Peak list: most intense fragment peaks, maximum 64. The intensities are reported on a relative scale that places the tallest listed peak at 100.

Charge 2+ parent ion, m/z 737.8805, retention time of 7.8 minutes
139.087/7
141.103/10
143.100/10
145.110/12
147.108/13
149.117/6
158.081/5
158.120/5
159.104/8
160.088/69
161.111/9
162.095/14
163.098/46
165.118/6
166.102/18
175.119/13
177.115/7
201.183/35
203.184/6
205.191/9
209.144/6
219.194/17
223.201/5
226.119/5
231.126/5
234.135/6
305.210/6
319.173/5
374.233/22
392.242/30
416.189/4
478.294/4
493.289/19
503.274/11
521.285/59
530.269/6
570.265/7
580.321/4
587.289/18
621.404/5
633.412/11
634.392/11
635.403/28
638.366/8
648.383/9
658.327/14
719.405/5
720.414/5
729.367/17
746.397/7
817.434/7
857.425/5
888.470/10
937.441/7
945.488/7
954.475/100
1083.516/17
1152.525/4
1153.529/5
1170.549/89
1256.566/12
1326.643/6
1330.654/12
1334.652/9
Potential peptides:
1. (+304.21)-SEPQAAGPNSGR (almost certain, 99%)
Modified residues: an iTRAQ 8-plex tag on the N-terminus
Elemental formula: C53[13C]7H99N20[15N]O22
Monoisotopic mass: 1473.7479 Da
Matched intensity: 39%
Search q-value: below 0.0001
Organism: Acanthochromis polyacanthus
Neutral mass: 1473.746 Da
Matched peaks:
y1	175.119
internal AGP	226.119
intact tag	305.210
y3	319.173
b1	392.242
y4-NH3	416.189
a2	493.289
b2-H2O	503.274
b2	521.285
y5	530.269
y6-NH3	570.265
y6	587.289
y7	658.327
y8	729.367
b4	746.397
b5	817.434
y9	857.425
b6	888.470
y10-NH3	937.441
b7	945.488
y10	954.475
y11	1083.516

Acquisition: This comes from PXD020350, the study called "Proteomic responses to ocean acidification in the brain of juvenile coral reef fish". The sample derives from Acanthochromis polyacanthus. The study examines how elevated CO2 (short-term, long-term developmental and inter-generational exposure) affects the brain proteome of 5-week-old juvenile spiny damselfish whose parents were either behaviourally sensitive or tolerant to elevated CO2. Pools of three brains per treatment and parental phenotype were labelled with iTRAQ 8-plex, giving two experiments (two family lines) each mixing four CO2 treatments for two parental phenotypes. Recorded for this sample: material: whole brain; time: juvenile, 5 weeks old; extract: protein, tryptic peptides, SCX fractionated; mixed channels: control and elevated CO2 (short-term, long-term, inter-generational) for sensitive and tolerant parental phenotypes. Proteolysis: trypsin. For these measurements the instrument was Q Exactive HF.